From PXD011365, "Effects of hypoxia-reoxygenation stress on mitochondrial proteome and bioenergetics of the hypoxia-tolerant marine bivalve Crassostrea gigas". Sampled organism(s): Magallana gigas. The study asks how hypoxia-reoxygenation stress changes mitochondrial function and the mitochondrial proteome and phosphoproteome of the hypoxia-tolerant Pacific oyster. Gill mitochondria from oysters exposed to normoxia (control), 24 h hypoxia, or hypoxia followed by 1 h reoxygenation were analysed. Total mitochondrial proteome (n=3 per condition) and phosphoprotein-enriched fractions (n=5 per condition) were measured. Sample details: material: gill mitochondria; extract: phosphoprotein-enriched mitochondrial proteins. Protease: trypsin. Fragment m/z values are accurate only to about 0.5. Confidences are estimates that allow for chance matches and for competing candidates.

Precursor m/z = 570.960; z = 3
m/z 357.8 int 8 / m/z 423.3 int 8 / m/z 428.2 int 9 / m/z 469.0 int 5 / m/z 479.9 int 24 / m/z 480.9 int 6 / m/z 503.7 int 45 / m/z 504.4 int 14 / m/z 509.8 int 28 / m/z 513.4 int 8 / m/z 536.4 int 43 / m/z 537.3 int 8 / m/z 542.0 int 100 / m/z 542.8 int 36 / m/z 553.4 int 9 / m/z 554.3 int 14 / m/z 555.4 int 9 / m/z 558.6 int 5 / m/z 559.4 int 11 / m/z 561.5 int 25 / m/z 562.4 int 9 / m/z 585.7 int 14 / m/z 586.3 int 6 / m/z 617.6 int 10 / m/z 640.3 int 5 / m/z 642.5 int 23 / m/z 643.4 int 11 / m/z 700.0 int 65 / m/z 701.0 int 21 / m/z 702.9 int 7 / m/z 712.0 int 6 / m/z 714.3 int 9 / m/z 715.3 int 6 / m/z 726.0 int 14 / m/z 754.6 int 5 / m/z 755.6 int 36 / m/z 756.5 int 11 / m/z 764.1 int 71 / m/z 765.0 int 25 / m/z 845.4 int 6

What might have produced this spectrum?
SPQDLVLLMHC[Carbamidomethyl]IER
Match probability: 99%

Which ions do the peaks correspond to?
423.3 is y6++, 428.2 is b4, 479.9 is y7++, 509.8 is y12+++, 536.4 is y8++, 542.0 is y13+++, 585.7 is y9++, 640.3 is b6, 642.5 is y10++, 700.0 is y11++, 714.3 is y5, 764.1 is y12++, 845.4 is y6